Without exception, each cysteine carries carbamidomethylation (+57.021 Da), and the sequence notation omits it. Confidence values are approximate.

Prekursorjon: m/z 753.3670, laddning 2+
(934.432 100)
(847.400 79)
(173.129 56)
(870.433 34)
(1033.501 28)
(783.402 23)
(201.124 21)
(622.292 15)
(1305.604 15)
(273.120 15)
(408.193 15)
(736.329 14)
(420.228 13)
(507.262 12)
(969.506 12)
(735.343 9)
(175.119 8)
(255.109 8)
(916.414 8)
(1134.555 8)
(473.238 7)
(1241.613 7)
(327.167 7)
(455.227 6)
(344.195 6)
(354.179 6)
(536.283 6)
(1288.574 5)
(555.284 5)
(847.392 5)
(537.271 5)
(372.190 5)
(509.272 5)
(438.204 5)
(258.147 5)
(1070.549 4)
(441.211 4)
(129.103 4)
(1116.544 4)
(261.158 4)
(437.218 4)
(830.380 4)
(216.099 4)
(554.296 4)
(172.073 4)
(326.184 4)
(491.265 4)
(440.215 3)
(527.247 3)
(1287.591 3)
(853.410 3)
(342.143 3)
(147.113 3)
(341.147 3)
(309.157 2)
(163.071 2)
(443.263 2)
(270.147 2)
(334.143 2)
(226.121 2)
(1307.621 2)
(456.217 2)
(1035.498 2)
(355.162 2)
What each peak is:
y1 +K 147.11
y2 +N 261.16
y3 +M[+15.9949] 408.19
y4 +V 507.26
y5 +D 622.29
y7 +PQ 847.40
y8 +S 934.43
y9 +V 1033.50
y10 +T 1134.56
y12 +GN 1305.60
b2 +SI 201.12
b3 +G 258.15
b4 +N 372.19
b5 +T 473.24
y1-H2O 129.10
y4-CH4SO 443.26
y7-CH4SO 783.40
y7-NH3 830.38
y8-CH4SO 870.43
y8-H2O 916.41
y9-CH4SO 969.51
y10-CH4SO 1070.55
y10-H2O 1116.54
y12-CH4SO 1241.61
y12-H2O 1287.59
y12-NH3 1288.57
b4-H2O 354.18
b4-NH3 355.16
b5-H2O 455.23
b5-NH3 456.22
b6-H2O 554.30
b6-NH3 555.28
a2 173.13
a4 344.20
int GN 172.07
int NT 216.10
int PQ 226.12
int GNT-H2O 255.11
int GNT 273.12
int PQD 341.15
int PQDV 440.22
Assignment: SIGNTVSPQDVM[+15.9949]NK [near certain]
Formula: C61H104N18O24S
Theoretical neutral mass: 1504.7192 Da
Matched intensity: 83%
Bonds covered: 11 of 13
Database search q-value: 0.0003
Protein match: Isoleucine--tRNA ligase (ileS, A0A7H8U9I7)
Residues: 606-619
Precursor neutral mass: 1504.719 Da
Order not shown by the fragments: S1-I2, P8-Q9

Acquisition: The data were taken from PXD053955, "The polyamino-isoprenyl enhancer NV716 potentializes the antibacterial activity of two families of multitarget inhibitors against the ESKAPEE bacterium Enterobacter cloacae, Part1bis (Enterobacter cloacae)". Sample origin: Enterobacter cloacae. The sample: strain: ATCC 23355; material: cell lysate; extract: streptavidin enrichment of click-labelled proteins. The protease here was trypsin. Which instrument? Q Exactive Plus. The peak lists were processed by MaxQuant, which moves fragments of known charge to their 1+ m/z.